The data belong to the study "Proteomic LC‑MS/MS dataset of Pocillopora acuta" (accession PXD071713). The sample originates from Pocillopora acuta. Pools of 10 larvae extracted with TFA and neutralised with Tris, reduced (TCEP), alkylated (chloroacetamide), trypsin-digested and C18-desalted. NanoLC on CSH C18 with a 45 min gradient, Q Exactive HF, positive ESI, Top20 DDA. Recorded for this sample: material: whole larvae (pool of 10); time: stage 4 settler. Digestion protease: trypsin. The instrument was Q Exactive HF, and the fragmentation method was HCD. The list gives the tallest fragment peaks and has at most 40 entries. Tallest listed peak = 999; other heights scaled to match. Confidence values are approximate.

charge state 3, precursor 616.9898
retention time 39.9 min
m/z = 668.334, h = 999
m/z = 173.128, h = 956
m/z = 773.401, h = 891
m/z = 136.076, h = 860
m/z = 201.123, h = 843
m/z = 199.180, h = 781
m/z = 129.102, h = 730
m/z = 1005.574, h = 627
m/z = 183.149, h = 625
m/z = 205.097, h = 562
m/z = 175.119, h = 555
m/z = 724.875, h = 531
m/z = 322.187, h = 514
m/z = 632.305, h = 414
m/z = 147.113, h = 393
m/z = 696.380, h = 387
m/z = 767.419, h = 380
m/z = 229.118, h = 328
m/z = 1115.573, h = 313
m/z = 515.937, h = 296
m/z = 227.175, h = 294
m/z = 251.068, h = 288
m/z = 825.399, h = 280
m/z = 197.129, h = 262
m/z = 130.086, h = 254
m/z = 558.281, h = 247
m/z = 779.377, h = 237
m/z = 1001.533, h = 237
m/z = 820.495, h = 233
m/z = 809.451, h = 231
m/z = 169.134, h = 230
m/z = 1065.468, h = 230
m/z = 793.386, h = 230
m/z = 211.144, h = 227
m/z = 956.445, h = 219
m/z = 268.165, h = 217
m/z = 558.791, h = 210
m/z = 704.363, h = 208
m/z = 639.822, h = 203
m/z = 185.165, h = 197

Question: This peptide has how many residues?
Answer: 18 residues.

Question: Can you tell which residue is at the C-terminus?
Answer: R, that is, arginine.

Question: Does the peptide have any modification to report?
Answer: Negative.

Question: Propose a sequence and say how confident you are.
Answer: FGVPLGYGGPHAGFFAVR
Probability: 0.99

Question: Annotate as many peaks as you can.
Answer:
136.08 → immonium Y
175.12 → y_1
205.10 → b_2
268.17 → internal PLG
515.94 → y_15^3+
639.82 → y_12^2+
668.33 → y_13^2+
696.38 → y_6
724.88 → y_14^2+
767.42 → y_7
773.40 → y_15^2+
779.38 → b_16-H2O^2+
1001.53 → y_9
1115.57 → y_11